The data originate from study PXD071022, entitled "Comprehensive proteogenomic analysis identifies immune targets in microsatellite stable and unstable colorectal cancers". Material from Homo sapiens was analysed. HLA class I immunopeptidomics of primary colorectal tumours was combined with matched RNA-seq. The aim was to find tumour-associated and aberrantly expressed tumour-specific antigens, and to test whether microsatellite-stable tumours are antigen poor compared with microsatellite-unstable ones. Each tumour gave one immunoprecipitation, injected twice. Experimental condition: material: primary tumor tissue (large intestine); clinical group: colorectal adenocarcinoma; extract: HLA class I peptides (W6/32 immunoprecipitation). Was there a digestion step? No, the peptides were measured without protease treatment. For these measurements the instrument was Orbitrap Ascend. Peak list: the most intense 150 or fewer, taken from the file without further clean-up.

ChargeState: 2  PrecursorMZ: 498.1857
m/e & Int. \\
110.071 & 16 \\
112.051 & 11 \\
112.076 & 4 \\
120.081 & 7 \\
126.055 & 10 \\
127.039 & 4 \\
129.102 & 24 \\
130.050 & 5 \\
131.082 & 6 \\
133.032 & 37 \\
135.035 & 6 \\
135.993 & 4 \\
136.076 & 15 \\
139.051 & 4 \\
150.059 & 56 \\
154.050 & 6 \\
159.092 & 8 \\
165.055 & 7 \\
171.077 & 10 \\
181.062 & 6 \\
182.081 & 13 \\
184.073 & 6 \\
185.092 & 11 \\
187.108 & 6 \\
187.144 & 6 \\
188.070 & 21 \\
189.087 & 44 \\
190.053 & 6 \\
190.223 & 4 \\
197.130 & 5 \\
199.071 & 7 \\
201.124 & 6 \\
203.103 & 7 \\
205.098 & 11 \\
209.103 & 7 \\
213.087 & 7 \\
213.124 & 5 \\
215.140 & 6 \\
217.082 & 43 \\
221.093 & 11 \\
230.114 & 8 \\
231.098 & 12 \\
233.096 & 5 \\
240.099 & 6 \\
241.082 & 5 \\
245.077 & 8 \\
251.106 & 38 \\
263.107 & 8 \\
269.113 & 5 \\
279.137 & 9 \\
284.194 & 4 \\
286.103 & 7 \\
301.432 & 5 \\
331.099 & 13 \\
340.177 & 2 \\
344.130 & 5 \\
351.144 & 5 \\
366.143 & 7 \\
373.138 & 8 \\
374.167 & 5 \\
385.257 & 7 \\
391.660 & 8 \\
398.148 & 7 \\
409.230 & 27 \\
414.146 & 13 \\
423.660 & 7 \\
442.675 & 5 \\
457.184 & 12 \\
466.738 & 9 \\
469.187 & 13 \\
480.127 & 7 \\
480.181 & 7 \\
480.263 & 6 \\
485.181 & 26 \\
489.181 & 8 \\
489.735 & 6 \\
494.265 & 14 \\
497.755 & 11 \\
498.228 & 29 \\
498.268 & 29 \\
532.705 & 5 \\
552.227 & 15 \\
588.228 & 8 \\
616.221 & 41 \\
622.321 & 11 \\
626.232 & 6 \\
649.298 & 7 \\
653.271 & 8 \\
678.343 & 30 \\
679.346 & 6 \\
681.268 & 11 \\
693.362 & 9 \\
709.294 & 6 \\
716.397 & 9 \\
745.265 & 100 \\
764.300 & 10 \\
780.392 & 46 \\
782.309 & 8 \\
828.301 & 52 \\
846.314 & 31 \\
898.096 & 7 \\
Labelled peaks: 150.06 y1, 251.11 y2, 414.15 b3, 485.18 b4, 616.22 b5, 745.27 b6, 373.14 b6²⁺, 846.31 b7, 423.66 b7²⁺, 233.10 y2-H2O, 351.14 y6-H2O²⁺, 213.09 b2-CH4SO, 552.23 b5-CH4SO, 681.27 b6-CH4SO, 828.30 b7-H2O, 457.18 a4, 588.23 a5, 489.18 precursor-H2O²⁺, 469.19 internal EHAM, 110.07 immonium H
Rank 1: M[Oxidation]EHAMETM, 65%; or MEHAM[Oxidation]ETM, 30%
Too few site-determining ions to place the modification firmly.
Precursor neutral mass: 994.357 Da
Probably mixed in: SESAQSKM[Oxidation]L, 2+, precursor 498.74. Ions: 217.08 b2, 279.14 y2, 494.27 y4, 622.32 y5, 693.36 y6, 780.39 y7